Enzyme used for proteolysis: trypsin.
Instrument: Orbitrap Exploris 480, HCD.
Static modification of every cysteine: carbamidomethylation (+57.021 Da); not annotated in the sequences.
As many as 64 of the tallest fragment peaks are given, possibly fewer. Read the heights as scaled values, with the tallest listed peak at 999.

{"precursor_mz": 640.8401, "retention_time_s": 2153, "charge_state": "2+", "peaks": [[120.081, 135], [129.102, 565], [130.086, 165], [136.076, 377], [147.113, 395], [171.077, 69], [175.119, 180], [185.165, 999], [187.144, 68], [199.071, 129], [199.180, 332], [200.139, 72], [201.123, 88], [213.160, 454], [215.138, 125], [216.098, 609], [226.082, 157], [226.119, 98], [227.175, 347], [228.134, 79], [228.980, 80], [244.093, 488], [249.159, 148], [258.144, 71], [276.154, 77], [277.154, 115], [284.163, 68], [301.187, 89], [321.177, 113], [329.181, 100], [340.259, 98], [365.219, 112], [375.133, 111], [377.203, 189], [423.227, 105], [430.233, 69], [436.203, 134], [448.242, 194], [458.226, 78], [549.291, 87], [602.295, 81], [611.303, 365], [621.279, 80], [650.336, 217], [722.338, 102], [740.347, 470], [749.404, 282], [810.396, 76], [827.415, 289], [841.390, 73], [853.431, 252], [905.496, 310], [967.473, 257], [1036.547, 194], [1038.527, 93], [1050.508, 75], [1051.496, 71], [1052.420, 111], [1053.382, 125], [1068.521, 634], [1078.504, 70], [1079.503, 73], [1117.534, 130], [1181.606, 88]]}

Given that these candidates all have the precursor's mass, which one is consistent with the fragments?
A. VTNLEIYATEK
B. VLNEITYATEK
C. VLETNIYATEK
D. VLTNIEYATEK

D
How many b and y ions match? 8 for A, 8 for B, 8 for C and 11 for D.

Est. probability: 99%
Ions assigned: 129.102 is y1-H2O, 130.086 is y1-NH3, 136.076 is immonium Y, 147.113 is y1, 185.165 is a2, 187.144 is int. LT-CO, 200.139 is int. NI-CO, 213.160 is b2, 215.138 is int. LT, 216.098 is int. TN, 228.134 is int. NI, 258.144 is y2-H2O, 276.154 is y2, 329.181 is int. LTN, 377.203 is y3, 430.233 is y4-H2O, 448.242 is y4, 458.226 is int. TNIE, 611.303 is y5, 722.338 is y6-H2O, 740.347 is y6, 853.431 is y7, 967.473 is y8, 1050.508 is y9-H2O, 1051.496 is y9-NH3, 1068.521 is y9, 1117.534 is b10-NH3, 1181.606 is y10